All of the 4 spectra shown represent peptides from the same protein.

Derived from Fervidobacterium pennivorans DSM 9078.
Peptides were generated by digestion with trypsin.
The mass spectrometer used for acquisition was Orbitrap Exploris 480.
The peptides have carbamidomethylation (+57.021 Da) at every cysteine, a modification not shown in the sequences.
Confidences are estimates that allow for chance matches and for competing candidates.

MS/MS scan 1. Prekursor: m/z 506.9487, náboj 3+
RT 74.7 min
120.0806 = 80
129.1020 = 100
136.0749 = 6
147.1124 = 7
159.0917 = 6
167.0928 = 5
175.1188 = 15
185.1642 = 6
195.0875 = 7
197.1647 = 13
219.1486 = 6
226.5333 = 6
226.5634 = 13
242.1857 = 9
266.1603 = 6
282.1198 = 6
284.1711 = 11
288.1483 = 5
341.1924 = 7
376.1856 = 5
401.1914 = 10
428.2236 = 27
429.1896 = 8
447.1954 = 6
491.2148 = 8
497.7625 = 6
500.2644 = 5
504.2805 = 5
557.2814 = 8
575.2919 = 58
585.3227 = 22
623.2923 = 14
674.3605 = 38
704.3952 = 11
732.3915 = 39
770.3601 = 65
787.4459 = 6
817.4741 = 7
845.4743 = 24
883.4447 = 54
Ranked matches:
- KLDIDFLVFSGHK	confident
Matched peaks:
| m/z | ion |
|---|---|
| 120.08 | immonium F |
| 129.10 | y1-H2O |
| 147.11 | y1 |
| 167.09 | int. GH-CO |
| 195.09 | int. GH |
| 242.19 | b2 |
| 266.16 | y2-H2O |
| 282.12 | int. SGH |
| 284.17 | y2 |
| 288.15 | y5(2+) |
| 341.19 | y3 |
| 376.19 | int. IDF |
| 428.22 | y4 |
| 429.19 | int. FSGH |
| 491.21 | int. DIDF |
| 557.28 | y5-H2O |
| 575.29 | y5 |
| 585.32 | b5 |
| 674.36 | y6 |
| 704.40 | a6 |
| 732.39 | b6 |
| 787.45 | y7 |
| 817.47 | a7 |
| 845.47 | b7 |
Probable co-eluting peptide: KLFDWFR (2+), giving y1 175.12, b4 504.28, y4 623.29, y5 770.36, y6 883.44

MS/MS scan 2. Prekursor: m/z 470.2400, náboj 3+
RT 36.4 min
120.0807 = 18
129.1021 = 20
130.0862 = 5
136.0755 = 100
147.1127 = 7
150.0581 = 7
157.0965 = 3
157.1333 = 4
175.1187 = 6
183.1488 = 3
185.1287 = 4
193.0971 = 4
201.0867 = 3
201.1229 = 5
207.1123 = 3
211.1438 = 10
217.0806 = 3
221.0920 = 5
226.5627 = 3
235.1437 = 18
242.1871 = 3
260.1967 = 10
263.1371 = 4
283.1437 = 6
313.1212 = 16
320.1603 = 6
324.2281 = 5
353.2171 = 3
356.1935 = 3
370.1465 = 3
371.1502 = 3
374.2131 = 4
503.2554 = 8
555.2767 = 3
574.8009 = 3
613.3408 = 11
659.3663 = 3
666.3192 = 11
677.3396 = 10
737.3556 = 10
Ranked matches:
- LASEATVAYEQAR	confident
Matched peaks:
| m/z | ion |
|---|---|
| 136.08 | immonium Y |
| 157.13 | a2 |
| 175.12 | y1 |
| 185.13 | b2 |
| 201.09 | int. EA |
| 201.12 | int. TV |
| 217.08 | int. SE |
| 374.21 | y3 |
| 503.26 | y4 |
| 555.28 | b6-H2O |
| 666.32 | y5 |
| 737.36 | y6 |

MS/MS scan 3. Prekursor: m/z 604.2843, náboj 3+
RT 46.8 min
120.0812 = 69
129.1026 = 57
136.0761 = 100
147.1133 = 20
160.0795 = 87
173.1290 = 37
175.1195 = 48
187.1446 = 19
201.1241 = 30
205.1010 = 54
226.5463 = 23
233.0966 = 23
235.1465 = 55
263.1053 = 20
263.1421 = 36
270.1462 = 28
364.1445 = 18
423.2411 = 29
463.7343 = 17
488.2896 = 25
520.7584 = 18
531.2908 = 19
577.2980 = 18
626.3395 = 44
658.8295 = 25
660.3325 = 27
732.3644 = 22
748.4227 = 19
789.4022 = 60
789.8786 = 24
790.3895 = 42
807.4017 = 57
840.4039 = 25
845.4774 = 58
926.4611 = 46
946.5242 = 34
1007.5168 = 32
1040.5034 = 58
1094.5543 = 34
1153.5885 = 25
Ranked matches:
- MTDFYLNHYSNIHR	confident
Matched peaks:
| m/z | ion |
|---|---|
| 120.08 | immonium F |
| 136.08 | immonium Y |
| 175.12 | y1 |
| 205.10 | a2 |
| 233.10 | b2 |
| 263.11 | int. DF |
| 463.73 | y7(2+) |
| 520.76 | y8(2+) |
| 577.30 | y9(2+) |
| 626.34 | y5 |
| 658.83 | y10(2+) |
| 732.36 | y11(2+) |
| 789.40 | y6 |
| 789.88 | y12(2+) |
| 840.40 | y13(2+) |
| 926.46 | y7 |
| 1040.50 | y8 |
| 1153.59 | y9 |
Probable co-eluting peptide: ISSLFENAQAK (2+), giving y1 147.11, b2 201.12, y5 531.29, y6 660.33, y7 807.40, y9 1007.52, y10 1094.55

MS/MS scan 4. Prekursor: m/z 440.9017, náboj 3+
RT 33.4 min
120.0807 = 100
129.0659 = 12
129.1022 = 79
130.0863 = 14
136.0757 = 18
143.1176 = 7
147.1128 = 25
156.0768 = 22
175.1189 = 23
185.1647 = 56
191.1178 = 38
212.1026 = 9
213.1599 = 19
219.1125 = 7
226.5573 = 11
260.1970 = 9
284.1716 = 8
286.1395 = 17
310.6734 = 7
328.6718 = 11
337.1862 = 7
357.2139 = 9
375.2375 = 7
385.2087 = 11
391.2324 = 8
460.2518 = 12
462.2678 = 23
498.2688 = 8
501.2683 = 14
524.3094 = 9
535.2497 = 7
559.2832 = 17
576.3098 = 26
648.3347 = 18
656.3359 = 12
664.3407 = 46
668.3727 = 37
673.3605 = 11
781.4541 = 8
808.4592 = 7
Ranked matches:
- GSKIDFPNSTVR	confident
Matched peaks:
| m/z | ion |
|---|---|
| 120.08 | immonium F |
| 175.12 | y1 |
| 328.67 | y6-NH3(2+) |
| 337.19 | y6(2+) |
| 357.21 | int. KID |
| 375.24 | y3 |
| 462.27 | y4 |
| 501.27 | b5 |
| 559.28 | y5-NH3 |
| 576.31 | y5 |
| 648.33 | b6 |
| 656.34 | y6-NH3 |
| 673.36 | y6 |

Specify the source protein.
Cysteine desulfurase (Ferpe_1680, H9UDZ5).

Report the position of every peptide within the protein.
MTDFYLNHYSNIHR (49-62), LASEATVAYEQAR (67-79), KLDIDFLVFSGHK (218-230), GSKIDFPNSTVR (381-392).

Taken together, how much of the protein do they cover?
The protein has 419 residues and they cover 52 of them (12%).